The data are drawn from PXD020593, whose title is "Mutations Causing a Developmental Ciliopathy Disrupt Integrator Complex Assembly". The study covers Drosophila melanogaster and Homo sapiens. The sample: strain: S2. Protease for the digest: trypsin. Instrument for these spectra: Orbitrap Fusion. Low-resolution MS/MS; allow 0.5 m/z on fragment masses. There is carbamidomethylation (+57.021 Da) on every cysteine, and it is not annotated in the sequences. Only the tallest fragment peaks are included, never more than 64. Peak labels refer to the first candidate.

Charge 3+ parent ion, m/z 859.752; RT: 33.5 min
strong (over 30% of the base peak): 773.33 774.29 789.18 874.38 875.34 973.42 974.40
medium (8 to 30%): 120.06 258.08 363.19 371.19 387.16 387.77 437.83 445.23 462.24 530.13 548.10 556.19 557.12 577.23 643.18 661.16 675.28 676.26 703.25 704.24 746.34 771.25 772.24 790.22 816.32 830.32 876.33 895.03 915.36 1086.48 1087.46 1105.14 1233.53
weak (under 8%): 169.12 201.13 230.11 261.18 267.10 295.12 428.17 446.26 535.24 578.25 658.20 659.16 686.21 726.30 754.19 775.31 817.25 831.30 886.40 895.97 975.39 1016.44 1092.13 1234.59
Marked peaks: 363.19 -> y3 +TSR | 462.24 -> y4 +V | 577.23 -> y5 +D | 676.26 -> y6 +V | 773.33 -> y7 +P | 387.16 -> y7 2+ | 874.38 -> y8 +T | 437.83 -> y8 2+ | 973.42 -> y9 +V | 1086.48 -> y10 +L | 1233.53 -> y11 +F | 895.03 -> y16 2+ | 548.10 -> b6 | 661.16 -> b7 +L | 789.18 -> b8 +Q | 746.34 -> b14 2+ | 445.23 -> y4-NH3 | 658.20 -> y6-H2O | 659.16 -> y6-NH3 | 530.13 -> b6-H2O | 643.18 -> b7-H2O | 771.25 -> b8-H2O | 120.06 -> imm. F | 578.25 -> y5 iso1 | 774.29 -> y7 iso1 | 790.22 -> b8 iso1 | 875.34 -> y8 iso1 | 974.40 -> y9 iso1 | 1087.46 -> y10 iso1 | 1234.59 -> y11 iso1
Likeliest peptide: GCGSADLQPCLGQFLVTPVDVTSR
Confidence: almost certain, 99%
Elemental formula: C109H177N31O37S2
Calculated mass: 2576.2363 Da
Intensity explained: 72%
Cleavages seen: 12 of 23
Species: Drosophila melanogaster
Measured neutral mass: 2576.234 Da
Order not shown by the fragments: G1-D6, P9-Q13, T22-R24